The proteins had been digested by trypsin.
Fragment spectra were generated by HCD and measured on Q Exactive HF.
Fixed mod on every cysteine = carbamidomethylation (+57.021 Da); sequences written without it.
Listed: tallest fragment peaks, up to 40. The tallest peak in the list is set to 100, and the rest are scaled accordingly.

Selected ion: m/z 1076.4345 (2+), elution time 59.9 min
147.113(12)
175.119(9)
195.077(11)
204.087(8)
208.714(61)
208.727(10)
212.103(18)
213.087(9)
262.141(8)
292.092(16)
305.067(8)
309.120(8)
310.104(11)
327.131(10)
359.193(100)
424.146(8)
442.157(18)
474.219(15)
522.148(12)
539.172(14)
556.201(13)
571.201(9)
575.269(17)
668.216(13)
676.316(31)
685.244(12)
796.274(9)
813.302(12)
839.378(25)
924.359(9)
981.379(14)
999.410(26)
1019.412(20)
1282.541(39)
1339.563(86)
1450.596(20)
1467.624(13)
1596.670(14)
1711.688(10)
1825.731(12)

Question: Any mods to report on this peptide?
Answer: None to report.

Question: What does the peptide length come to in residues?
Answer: It has 18 residues.

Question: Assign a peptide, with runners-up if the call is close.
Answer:
* NPDNDEQGPWCYTTDPDK | 99%

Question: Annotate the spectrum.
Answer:
m/z 147.113: y1
m/z 195.077: b2-NH3
m/z 212.103: b2
m/z 213.087: PD internal
m/z 262.141: y2
m/z 309.120: b3-H2O
m/z 310.104: b3-NH3
m/z 327.131: b3
m/z 359.193: y3
m/z 424.146: b4-NH3
m/z 442.157: PDND internal
m/z 474.219: y4
m/z 539.172: b5-NH3
m/z 556.201: b5
m/z 571.201: PDNDE internal
m/z 575.269: y5
m/z 668.216: b6-NH3
m/z 676.316: y6
m/z 685.244: b6
m/z 796.274: b7-NH3
m/z 813.302: b7
m/z 839.378: y7
m/z 999.410: y8
m/z 1019.412: y17(2+)
m/z 1282.541: y10
m/z 1339.563: y11
m/z 1450.596: y12-NH3
m/z 1467.624: y12
m/z 1596.670: y13
m/z 1711.688: y14
m/z 1825.731: y15

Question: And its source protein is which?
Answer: Plasminogen (Plg, P20918), residues 154 to 171.